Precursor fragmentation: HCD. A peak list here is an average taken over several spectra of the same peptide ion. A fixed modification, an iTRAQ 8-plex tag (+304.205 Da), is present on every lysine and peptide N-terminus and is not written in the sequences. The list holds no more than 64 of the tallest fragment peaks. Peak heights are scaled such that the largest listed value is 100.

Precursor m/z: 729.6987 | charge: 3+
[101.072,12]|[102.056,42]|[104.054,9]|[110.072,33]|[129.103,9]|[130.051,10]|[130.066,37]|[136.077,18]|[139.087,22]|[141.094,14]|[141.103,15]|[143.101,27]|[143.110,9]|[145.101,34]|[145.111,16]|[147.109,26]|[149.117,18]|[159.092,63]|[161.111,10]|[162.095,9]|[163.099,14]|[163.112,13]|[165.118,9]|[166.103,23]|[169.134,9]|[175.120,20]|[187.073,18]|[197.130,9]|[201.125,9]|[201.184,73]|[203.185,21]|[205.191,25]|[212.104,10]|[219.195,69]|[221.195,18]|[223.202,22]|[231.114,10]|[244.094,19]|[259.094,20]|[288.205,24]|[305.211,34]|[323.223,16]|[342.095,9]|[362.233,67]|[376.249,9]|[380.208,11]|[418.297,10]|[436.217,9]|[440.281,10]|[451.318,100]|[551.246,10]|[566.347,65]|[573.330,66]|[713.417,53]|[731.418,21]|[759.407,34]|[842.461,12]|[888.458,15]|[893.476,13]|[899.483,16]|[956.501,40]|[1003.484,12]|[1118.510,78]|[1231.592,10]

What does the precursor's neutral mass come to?
The value is 2186.074 Da, the product of (m/z − 1.00728) and 3.

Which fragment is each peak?
m/z 451.318: y1+
m/z 1118.510: b7+
m/z 362.233: b1+
m/z 573.330: b3+
m/z 566.347: y2+
m/z 159.092: imm(W)
m/z 713.417: y3+
m/z 102.056: imm(E)
m/z 956.501: y6+
m/z 305.211: whole tag
m/z 759.407: b4+
m/z 731.418: a4+
m/z 244.094: GGE internal
m/z 899.483: y5+
m/z 888.458: b5+
m/z 1003.484: b6+
m/z 842.461: y4+
m/z 1231.592: b8+

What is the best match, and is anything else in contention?
GPNWEDDLGGEFDK - 99%

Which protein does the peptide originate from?
Respiratory nitrate reductase 1 beta chain (narH, P11349), residues 141 to 154.

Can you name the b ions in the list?
b1, b3, b4, b5, b6, b7 and b8.